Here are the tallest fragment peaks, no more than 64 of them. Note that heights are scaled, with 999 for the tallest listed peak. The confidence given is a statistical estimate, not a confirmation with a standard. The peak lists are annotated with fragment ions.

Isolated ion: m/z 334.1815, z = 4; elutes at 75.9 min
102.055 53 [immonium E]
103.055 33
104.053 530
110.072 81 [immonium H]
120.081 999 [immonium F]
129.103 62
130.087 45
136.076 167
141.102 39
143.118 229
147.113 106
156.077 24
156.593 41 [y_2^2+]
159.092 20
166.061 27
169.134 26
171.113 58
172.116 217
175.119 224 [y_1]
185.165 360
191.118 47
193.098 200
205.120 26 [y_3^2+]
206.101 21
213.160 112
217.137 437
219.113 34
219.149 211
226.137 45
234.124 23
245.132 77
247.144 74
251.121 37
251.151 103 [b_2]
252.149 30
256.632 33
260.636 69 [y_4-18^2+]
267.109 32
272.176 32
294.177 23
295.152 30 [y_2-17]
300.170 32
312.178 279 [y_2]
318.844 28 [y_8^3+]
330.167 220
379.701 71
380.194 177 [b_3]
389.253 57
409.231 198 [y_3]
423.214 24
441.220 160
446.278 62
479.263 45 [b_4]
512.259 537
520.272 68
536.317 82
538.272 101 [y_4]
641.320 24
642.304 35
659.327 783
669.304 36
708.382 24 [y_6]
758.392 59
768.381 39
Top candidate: IHEVFGIEPHR
Probability: 0.99
Mods: none | Calculated mass: 1332.6939 Da | Cleavages seen: 8 of 10 | Taxon: Gallus gallus | Measured neutral mass: 1332.697 Da | Order not fixed by the main ion series: I1-H2, G6-I7

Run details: Experimental condition: organism: Gallus gallus; fraction: high-pH fraction 7. Protease: trypsin. Instrument: Q Exactive (fragmentation by HCD).